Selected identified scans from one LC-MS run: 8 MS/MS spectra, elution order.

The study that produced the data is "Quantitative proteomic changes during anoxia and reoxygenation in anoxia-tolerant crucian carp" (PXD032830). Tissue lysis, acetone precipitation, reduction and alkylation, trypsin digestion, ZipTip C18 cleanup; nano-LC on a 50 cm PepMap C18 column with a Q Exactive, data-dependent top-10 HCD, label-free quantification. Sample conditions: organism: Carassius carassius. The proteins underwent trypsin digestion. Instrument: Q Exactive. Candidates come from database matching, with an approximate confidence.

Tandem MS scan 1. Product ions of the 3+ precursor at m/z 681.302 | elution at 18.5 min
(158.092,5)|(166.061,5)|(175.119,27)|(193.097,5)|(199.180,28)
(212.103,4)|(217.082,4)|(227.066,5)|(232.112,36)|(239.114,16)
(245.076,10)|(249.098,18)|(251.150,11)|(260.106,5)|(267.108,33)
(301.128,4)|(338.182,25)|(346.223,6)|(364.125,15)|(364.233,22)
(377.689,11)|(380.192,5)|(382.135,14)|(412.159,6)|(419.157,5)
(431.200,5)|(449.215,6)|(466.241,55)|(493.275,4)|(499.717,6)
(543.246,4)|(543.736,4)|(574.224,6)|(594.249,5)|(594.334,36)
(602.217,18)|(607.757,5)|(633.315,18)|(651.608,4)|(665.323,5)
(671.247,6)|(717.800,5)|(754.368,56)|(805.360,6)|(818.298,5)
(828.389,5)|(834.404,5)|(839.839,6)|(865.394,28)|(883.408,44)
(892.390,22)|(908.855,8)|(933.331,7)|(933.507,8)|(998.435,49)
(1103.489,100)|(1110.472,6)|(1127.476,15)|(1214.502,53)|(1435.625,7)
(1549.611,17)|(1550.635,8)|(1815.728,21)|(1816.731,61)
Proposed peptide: IIHEDGYSEDEC(+57.02)KQYR
Confidence in the match: 99%
Other contenders: none close
Modified residues: carbamidomethylation on C12 | Explained intensity: 63% | Cleavages seen: 14 of 15 | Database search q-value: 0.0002 | Measured neutral mass: 2040.884 Da | Stretches of unproven order: none
Peak assignments: 158.09 (y1-NH3); 175.12 (y1); 199.18 (a2); 217.08 (SE internal); 227.07 (ED-H2O internal); 239.11 (HE-CO internal); 245.08 (ED internal); 249.10 (HE-H2O internal); 251.15 (IH internal); 267.11 (HE internal); 338.18 (y2); 346.22 (b3-H2O); 364.13 (HED-H2O internal); 364.23 (b3); 377.69 (y5++); 380.19 (IHE internal); 382.14 (HED internal); 449.22 (y3-NH3); 466.24 (y3); 493.28 (b4); 499.72 (y7++); 594.33 (y4); 607.76 (y9++); 665.32 (b6); 717.80 (y11++); 754.37 (y5); 828.39 (b7); 839.84 (y13++); 865.39 (y6-H2O); 883.41 (y6); 998.44 (y7); 1127.48 (y8); 1214.50 (y9); 1549.61 (y12); 1815.73 (y14)

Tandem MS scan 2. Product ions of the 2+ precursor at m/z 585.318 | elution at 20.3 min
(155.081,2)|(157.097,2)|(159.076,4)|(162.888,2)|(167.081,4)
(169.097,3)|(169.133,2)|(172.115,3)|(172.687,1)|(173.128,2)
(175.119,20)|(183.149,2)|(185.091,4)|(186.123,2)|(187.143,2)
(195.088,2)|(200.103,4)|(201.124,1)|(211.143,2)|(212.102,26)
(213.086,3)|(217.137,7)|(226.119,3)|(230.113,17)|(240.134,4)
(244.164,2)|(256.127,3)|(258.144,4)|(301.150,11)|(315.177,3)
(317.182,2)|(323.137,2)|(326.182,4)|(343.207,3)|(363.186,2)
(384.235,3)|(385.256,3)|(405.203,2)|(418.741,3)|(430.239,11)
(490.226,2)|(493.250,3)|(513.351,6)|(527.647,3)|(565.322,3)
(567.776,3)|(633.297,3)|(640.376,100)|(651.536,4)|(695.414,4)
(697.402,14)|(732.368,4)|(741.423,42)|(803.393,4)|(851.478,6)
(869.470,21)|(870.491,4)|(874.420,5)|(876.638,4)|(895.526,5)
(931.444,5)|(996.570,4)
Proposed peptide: ASAAQTPLSPAR
Confidence in the match: 99%
Other contenders: none close
Modified residues: none | Explained intensity: 63% | Cleavages seen: 8 of 11 | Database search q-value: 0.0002 | Measured neutral mass: 1168.621 Da | Stretches of unproven order: A1-S2, P7-L8, P10-A11
Peak assignments: 157.10 (SP-CO internal); 159.08 (b2); 167.08 (SP-H2O internal); 169.10 (PA internal); 173.13 (LS-CO internal); 175.12 (y1); 183.15 (PL-CO internal); 185.09 (SP internal); 200.10 (AQ internal); 201.12 (LS internal); 211.14 (PL internal); 212.10 (b3-H2O); 230.11 (b3); 256.13 (SPA internal); 301.15 (b4); 326.18 (y3-NH3); 343.21 (y3); 430.24 (y4); 640.38 (y6); 741.42 (y7); 851.48 (y8-H2O)

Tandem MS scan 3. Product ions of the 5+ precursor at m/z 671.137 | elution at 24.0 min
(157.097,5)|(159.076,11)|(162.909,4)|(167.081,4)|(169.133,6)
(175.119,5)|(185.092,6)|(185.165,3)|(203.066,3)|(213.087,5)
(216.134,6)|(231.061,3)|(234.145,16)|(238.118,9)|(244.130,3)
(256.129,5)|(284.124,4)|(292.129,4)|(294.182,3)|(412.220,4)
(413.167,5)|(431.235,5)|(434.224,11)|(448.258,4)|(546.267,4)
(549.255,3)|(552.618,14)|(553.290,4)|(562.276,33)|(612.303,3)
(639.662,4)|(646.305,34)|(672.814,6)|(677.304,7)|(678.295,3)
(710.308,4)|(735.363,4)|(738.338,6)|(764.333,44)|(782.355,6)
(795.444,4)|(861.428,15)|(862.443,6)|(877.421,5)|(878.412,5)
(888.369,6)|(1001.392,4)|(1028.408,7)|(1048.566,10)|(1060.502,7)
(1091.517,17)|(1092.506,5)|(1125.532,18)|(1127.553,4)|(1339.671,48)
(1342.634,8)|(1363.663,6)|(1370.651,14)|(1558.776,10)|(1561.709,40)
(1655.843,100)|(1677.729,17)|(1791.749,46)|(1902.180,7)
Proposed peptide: SAPSAASANEKEAAKDPAPPVATVTESKPDAESK
Confidence in the match: 90%
Other contenders: none close
Modified residues: none | Explained intensity: 38% | Cleavages seen: 10 of 33 | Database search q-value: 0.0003 | Measured neutral mass: 3350.649 Da | Stretches of unproven order: S1-A2, S4-A18, P20-V24, T25-E26, S27-K28, A31-E32, S33-K34
Peak assignments: 159.08 (b2); 216.13 (y2-H2O); 234.15 (y2); 238.12 (b3-H2O); 256.13 (b3); 284.12 (DPA internal); 294.18 (PPV internal); 412.22 (AKDP internal); 413.17 (PDAE internal); 434.22 (y4); 546.27 (y10++); 549.26 (y5); 552.62 (y16+++); 646.31 (y6); 861.43 (y8); 1091.52 (y10); 1558.78 (y15); 1655.84 (y16)

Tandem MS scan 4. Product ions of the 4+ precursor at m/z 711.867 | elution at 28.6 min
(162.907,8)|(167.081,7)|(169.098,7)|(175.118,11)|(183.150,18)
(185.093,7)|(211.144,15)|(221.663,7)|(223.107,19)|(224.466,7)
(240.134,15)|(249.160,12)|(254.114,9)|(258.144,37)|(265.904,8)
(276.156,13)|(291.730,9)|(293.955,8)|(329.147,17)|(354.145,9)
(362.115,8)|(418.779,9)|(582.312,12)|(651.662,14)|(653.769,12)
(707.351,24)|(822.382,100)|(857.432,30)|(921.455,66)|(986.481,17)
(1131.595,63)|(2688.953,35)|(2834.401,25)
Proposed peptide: AAADATKVEEKPSSVTQPLVDSSKEEK
Confidence in the match: 90%
Other contenders: none close
Modified residues: none | Explained intensity: 63% | Cleavages seen: 8 of 26 | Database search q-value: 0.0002 | Measured neutral mass: 2843.439 Da | Stretches of unproven order: A1-D4, A5-E9, K11-Q17, P18-L19, S22-E25, E26-K27
Peak assignments: 167.08 (PS-H2O internal); 183.15 (PL-CO internal); 185.09 (PS internal); 211.14 (PL internal); 258.14 (y2-H2O); 276.16 (y2); 329.15 (b4); 707.35 (y6); 822.38 (y7); 857.43 (b9); 921.46 (y8); 986.48 (b10); 1131.60 (y10)

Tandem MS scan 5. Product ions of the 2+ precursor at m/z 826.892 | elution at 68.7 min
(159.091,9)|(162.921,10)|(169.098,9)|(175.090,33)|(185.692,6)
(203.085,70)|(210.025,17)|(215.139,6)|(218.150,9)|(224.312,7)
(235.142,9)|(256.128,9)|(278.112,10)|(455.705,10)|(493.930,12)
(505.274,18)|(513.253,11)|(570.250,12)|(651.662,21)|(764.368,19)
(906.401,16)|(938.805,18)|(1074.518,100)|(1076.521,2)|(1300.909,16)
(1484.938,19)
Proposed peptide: AMVYNPASQADWTAK
Confidence in the match: 90%
Other contenders: none close
Modified residues: none | Explained intensity: 58% | Cleavages seen: 4 of 14 | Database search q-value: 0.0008 | Measured neutral mass: 1651.769 Da | Stretches of unproven order: A1-M2, V3-N5, P6-D11, W12-T13, A14-K15
Peak assignments: 159.09 (W immonium); 169.10 (PA internal); 175.09 (a2); 203.09 (b2); 218.15 (y2); 256.13 (PAS internal); 278.11 (YN internal); 505.27 (y4); 570.25 (PASQAD internal); 1074.52 (y10)

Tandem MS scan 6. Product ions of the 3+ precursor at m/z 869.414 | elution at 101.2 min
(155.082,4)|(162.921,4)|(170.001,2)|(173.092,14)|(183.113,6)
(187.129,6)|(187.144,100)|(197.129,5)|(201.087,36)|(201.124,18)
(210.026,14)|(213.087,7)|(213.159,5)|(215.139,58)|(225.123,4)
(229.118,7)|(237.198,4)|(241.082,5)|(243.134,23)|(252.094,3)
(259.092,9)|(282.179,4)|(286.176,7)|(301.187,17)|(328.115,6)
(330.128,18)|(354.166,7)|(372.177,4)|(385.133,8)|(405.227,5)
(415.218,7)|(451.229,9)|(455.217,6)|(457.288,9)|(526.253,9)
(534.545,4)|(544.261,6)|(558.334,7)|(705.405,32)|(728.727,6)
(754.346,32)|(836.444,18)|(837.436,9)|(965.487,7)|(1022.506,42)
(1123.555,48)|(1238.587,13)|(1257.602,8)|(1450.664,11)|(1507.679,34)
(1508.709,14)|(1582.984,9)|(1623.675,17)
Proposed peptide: TLAEEIEVVDGPDDTGEMFTRPGK
Confidence in the match: 99%
Other contenders: none close
Modified residues: none | Explained intensity: 83% | Cleavages seen: 15 of 23 | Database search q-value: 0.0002 | Measured neutral mass: 2605.220 Da | Stretches of unproven order: T1-L2, I6-D10, P12-D13, P22-K24
Peak assignments: 155.08 (GP internal); 173.09 (AE-CO internal); 187.14 (a2); 197.13 (b2-H2O); 201.09 (AE internal); 201.12 (EV-CO internal); 213.09 (PD internal); 215.14 (b2); 225.12 (EI-H2O internal); 229.12 (EV internal); 241.08 (EE-H2O internal); 243.13 (EI internal); 259.09 (EE internal); 286.18 (b3); 301.19 (y3); 328.12 (PDD internal); 330.13 (AEE internal); 354.17 (EEI-H2O internal); 372.18 (EEI internal); 385.13 (DGPD internal); 405.23 (FTR internal); 415.22 (b4); 457.29 (y4); 526.25 (b5-H2O); 544.26 (b5); 558.33 (y5); 705.41 (y6); 754.35 (y14++); 836.44 (y7); 965.49 (y8); 1022.51 (y9); 1123.56 (y10); 1238.59 (y11); 1450.66 (y13); 1507.68 (y14)

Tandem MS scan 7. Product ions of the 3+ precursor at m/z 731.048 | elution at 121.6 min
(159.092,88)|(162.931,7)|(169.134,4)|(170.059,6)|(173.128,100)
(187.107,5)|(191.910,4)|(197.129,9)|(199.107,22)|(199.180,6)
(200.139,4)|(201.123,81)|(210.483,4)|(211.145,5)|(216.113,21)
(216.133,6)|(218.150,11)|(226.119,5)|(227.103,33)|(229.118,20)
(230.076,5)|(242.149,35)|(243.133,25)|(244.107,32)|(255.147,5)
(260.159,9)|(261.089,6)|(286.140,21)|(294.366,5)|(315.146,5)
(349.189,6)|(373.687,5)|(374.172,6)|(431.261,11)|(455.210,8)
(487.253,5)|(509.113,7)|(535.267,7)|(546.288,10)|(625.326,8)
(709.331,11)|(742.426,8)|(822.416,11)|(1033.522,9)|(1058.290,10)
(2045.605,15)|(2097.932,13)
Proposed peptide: SLPEIDGLSKETVLSSWMAK
Confidence in the match: 90%
Other contenders: none close
Modified residues: none | Explained intensity: 62% | Cleavages seen: 6 of 19 | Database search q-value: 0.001 | Measured neutral mass: 2190.122 Da | Stretches of unproven order: S1-L2, P3-V13, A19-K20
Peak assignments: 159.09 (W immonium); 173.13 (a2); 199.11 (PE-CO internal); 200.14 (y2-H2O); 201.12 (b2); 211.15 (LP internal); 216.13 (SK internal); 218.15 (y2); 227.10 (PE internal); 229.12 (ID internal); 243.13 (EI internal); 286.14 (IDG internal); 349.19 (y3); 455.21 (PEID internal); 535.27 (y4); 709.33 (y6); 822.42 (y7)

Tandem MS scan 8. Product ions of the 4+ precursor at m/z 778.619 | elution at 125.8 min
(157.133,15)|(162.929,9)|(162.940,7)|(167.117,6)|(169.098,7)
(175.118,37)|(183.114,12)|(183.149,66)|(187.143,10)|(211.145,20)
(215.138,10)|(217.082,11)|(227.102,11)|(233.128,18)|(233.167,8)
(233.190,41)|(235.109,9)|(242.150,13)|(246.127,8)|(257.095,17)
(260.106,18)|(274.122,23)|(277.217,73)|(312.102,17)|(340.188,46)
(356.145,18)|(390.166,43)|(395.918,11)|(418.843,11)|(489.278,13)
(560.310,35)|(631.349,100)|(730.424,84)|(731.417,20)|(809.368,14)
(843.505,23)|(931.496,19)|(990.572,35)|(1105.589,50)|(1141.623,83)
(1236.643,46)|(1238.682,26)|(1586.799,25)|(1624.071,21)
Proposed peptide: LC(+57.02)PIEFEKDDETNFHMDFIVAASNLR
Confidence in the match: 90%
Other contenders: none close
Modified residues: carbamidomethylation on C2 | Explained intensity: 43% | Cleavages seen: 10 of 25 | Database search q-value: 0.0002 | Measured neutral mass: 3110.447 Da | Stretches of unproven order: L1-C2, P3-H15, S23-L25
Peak assignments: 175.12 (y1); 242.15 (VAA internal); 246.13 (a2); 274.12 (b2); 340.19 (PIE internal); 489.28 (y4); 560.31 (y5); 631.35 (y6); 730.42 (y7); 843.51 (y8); 990.57 (y9); 1105.59 (y10); 1236.64 (y11)